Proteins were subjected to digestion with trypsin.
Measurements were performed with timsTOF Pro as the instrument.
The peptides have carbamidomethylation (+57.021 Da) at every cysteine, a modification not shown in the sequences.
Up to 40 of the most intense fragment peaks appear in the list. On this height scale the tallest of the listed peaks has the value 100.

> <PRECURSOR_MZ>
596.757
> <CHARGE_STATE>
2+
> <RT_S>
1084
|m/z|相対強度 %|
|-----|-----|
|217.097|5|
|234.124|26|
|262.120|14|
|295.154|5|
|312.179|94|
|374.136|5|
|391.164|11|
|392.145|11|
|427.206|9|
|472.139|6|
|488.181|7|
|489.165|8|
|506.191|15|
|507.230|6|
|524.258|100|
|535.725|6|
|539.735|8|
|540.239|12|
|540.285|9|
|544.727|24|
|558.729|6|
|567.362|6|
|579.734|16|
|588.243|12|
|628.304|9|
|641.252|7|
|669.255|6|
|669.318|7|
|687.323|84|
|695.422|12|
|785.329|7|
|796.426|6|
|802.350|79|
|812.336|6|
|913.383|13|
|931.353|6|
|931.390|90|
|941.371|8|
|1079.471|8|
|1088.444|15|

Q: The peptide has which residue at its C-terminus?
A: Arginine (R)

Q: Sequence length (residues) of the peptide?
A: Residue count: 9.

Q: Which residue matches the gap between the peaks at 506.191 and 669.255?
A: Subtraction gives 163.064, which matches the residue mass of tyrosine (Y) (163.063).

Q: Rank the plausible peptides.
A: NFEDYPDHR
Est. probability: 0.99

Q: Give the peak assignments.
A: 234.124 a(2) | 262.120 b(2) | 295.154 y(2)-NH3 | 312.179 y(2) | 374.136 b(3)-NH3 | 391.164 b(3) | 392.145 internal-FED | 427.206 y(3) | 488.181 b(4)-H2O | 489.165 b(4)-NH3 | 506.191 b(4) | 507.230 y(4)-NH3 | 524.258 y(4) | 539.735 y(8)²⁺ | 588.243 precursor-NH3²⁺ | 669.255 b(5) | 669.318 y(5)-H2O | 687.323 y(5) | 785.329 y(6)-NH3 | 802.350 y(6) | 913.383 y(7)-H2O | 931.390 y(7)

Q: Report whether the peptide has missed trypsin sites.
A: No, none.

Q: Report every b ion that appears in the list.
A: b2, b3, b4 and b5.